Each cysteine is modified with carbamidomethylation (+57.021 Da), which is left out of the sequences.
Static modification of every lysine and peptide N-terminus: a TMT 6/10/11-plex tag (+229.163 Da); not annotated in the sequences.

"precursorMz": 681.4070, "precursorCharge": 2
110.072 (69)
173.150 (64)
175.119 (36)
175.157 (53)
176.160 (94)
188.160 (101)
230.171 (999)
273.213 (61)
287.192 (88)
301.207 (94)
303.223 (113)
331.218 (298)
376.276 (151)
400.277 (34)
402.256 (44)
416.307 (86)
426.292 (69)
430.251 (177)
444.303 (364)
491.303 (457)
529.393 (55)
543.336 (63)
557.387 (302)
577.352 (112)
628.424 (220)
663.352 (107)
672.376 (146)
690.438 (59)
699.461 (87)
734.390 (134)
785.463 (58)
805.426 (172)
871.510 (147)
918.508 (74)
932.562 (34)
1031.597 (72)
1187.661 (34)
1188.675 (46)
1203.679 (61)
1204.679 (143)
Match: AELEISNK [confident, 99%]
Chemical formula: C54[13C]8H106N12[15N]2O19
Precursor mass error: +2.0 ppm
Matched intensity: 36%
Measured neutral mass: 1360.799 Da
Residues the ladder does not order: S6-N7
Peak labels:
  230.171 intact tag
  273.213 a1
  301.207 b1
  376.276 y1
  402.256 a2
  430.251 b2
  543.336 b3
  577.352 y3
  672.376 b4
  690.438 y4
  785.463 b5
  932.562 y6

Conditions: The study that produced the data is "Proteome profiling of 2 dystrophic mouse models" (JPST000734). The sample was prepared from Mus musculus. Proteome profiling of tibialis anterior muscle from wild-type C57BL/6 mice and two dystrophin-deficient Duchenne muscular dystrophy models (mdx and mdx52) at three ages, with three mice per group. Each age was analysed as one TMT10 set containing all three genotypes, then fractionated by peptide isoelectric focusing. The sample: strain: C57BL/6 background; material: tibialis anterior muscle; health: mixed: healthy and Duchenne muscular dystrophy models; time: 16 weeks of age; multiplexed genotypes: wild type, mdx, mdx52 (3 mice each); fraction: IEF fraction 47. Digestion protease: trypsin. Mass spectrometer: Q Exactive. Fragmentation method: HCD.